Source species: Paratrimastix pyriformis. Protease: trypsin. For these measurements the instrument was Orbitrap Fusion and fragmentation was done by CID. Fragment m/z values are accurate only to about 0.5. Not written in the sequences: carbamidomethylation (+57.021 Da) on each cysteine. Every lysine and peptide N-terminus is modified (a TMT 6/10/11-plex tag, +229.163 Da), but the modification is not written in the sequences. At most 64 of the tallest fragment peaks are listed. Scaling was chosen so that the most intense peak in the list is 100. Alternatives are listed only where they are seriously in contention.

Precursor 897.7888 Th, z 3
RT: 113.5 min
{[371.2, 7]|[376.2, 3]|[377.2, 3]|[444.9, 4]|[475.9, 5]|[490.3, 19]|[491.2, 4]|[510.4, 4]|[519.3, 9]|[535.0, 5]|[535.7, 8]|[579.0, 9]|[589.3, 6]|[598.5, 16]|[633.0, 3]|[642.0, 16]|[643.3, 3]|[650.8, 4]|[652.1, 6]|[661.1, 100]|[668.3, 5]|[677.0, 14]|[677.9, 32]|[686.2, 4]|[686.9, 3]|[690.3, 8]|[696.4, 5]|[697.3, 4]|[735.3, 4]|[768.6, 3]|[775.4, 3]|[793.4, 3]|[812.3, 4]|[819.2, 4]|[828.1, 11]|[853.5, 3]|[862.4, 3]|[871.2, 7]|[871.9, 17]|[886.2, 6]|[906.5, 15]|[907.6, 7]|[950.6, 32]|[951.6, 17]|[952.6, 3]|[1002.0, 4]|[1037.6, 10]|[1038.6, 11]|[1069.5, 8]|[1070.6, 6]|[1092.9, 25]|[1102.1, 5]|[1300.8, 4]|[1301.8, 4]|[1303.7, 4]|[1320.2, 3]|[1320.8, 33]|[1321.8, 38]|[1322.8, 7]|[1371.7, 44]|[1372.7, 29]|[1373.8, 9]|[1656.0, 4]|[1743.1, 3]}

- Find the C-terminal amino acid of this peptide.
  K = lysine.

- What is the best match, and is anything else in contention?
  1. ATGCSSIYSGSAPWSPYTVNK, probability 0.99

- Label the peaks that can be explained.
  376.2 y_1 +K; 490.3 y_2 +N; 589.3 y_3 +V; 690.3 y_4 +T; 853.5 y_5 +Y; 950.6 y_6 +P; 475.9 y_6 2+; 1037.6 y_7 +S; 519.3 y_7 2+; 1320.8 y_9 +PW; 661.1 y_9 2+; 696.4 y_10 2+ +A; 768.6 y_12 2+ +GS; 793.4 b_6; 906.5 b_7 +I; 1069.5 b_8 +Y; 579.0 b_9 2+ +S; 1300.8 b_11 +GS; 650.8 b_11 2+; 1371.7 b_12 +A; 828.1 b_14 2+ +PW; 871.9 b_15 2+ +S; 1303.7 y_9-NH3; 775.4 b_6-H2O; 598.5 b_10-H2O 2+; 642.0 b_11-H2O 2+; 862.4 b_15-H2O 2+; 1092.9 b_19-H2O 2+ or b_19-NH3 2+; 491.2 y_2 isotope; 907.6 b_7 isotope; 951.6 y_6 isotope; 1070.6 b_8 isotope; 1372.7 b_12 isotope

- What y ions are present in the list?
  y1, y2, y3, y4, y5, y6, y7, y9, y10 and y12.

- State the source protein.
  pyruvate dehydrogenase (NADP(+)) (B0F472), residues 843 to 863; number of other genes with the same peptide: 1.